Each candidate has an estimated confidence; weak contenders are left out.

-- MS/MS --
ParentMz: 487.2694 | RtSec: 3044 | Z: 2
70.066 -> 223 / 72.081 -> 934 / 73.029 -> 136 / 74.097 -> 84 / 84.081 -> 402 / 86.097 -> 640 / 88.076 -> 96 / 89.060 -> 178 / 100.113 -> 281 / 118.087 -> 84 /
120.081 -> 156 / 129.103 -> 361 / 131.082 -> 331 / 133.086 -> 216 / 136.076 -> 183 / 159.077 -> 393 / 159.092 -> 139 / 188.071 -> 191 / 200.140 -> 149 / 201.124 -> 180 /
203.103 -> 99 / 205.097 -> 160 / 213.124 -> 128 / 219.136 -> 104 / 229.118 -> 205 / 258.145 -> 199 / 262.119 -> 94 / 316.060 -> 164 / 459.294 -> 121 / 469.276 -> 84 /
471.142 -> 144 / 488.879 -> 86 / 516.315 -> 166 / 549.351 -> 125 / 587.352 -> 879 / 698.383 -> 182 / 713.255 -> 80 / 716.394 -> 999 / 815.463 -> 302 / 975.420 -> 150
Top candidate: SAVEAERLV
Match confidence: near certain
Theoretical neutral mass: 972.5240 Da | Precursor mass error: +0.2 ppm | Share of listed intensity explained: 56% | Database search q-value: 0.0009 | Protein's organism: Homo sapiens | Measured neutral mass: 972.524 Da
Ion assignments: 118.087 (y1); 516.315 (y4); 587.352 (y5); 716.394 (y6); 815.463 (y7); 159.077 (b2); 258.145 (b3); 698.383 (y6-H2O); 131.082 (a2); 201.124 (internal-VE-CO); 229.118 (internal-VE); 72.081 (imm. V); 86.097 (imm. L/I)

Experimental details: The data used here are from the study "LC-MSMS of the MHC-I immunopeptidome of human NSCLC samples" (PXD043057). Taxon: Homo sapiens. Sample details: material: lung tumor tissue; clinical group: non-small cell lung carcinoma; extract: MHC class I immunoprecipitation (W6/32), eluted peptides. These are peptides measured without any protease digest. Data acquired on orbitrap.